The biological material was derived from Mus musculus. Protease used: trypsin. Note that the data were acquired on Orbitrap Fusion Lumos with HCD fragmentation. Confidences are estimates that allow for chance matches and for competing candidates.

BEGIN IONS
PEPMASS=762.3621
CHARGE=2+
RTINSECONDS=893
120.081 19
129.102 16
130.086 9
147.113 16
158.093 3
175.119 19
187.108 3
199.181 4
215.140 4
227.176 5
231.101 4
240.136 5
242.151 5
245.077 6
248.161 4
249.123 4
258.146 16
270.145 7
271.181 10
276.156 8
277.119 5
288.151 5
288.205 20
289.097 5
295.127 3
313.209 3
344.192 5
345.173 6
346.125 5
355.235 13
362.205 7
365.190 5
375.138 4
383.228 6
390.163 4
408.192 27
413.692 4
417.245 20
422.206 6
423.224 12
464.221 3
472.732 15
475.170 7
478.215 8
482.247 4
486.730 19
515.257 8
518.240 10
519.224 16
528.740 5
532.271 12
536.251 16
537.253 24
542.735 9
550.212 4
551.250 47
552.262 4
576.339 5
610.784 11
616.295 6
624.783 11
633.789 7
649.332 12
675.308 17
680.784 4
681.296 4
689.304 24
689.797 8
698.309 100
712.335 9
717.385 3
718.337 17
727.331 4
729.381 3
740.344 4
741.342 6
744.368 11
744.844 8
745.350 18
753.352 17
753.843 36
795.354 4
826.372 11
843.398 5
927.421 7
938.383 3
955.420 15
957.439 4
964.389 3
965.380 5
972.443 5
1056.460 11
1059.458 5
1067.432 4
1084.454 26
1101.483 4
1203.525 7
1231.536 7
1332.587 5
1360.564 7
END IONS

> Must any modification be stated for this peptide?
Modifications to report: none.

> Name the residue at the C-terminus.
K (lysine).

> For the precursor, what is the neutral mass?
The m/z less the proton mass (1.00728), all multiplied by 2, is 1522.710 Da.

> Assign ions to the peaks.
y1 (147.113), y2 (276.156), y3 (423.224), y4 (552.262), y5 (681.296), y6 (795.354), b2 (313.209), b6^2+ (365.190), b7 (843.398), b7^2+ (422.206), b8 (972.443), b8^2+ (486.730), b9 (1101.483), b9^2+ (551.250), b10^2+ (624.783), b11^2+ (689.304), y1-H2O (129.102), y1-NH3 (130.086), y2-H2O (258.146), y11-H2O^2+ (675.308), b4-NH3 (482.247), b6-NH3 (712.335), b7-NH3 (826.372), b7-NH3^2+ (413.692), b8-NH3 (955.420), b8-NH3^2+ (478.215), b9-NH3 (1084.454), b9-NH3^2+ (542.735), b10-NH3 (1231.536), b11-NH3 (1360.564), b11-NH3^2+ (680.784), precursor-H2O^2+ (753.352), precursor-NH3^2+ (753.843), immonium F (120.081)

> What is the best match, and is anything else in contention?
{"RRGETENEEFEK": 0.99}

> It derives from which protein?
Caldesmon 1 (Cald1, E9QA15), residues 518 to 529.

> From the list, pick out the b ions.
b2, b6, b7, b8, b9, b10 and b11.

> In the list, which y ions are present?
y1, y2, y3, y4, y5 and y6.

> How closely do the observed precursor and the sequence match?
The calculated m/z is 762.3579, so the error is +5.5 ppm.